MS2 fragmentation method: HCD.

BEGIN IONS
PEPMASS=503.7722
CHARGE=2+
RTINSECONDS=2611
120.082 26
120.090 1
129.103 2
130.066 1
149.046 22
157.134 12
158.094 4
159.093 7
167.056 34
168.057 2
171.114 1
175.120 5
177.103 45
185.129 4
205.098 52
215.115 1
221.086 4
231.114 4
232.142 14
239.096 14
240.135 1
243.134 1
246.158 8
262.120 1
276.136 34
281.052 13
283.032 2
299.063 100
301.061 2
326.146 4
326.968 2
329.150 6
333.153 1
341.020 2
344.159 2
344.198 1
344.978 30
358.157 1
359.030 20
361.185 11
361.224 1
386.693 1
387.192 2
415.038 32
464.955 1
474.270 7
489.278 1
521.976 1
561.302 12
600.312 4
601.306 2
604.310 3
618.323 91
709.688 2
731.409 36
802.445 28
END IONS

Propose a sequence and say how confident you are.
- GFALGSIEGR | 99%

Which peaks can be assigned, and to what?
120.082,immonium F
157.134,internal AL-CO
158.094,y1-NH3
171.114,internal LG
175.120,y1
177.103,a2
185.129,internal AL
205.098,b2
215.115,y2-NH3
232.142,y2
243.134,internal IE
276.136,b3
344.159,y3-NH3
361.185,y3
387.192,internal GSIE
474.270,y4
561.302,y5
600.312,y6-H2O
618.323,y6
731.409,y7
802.445,y8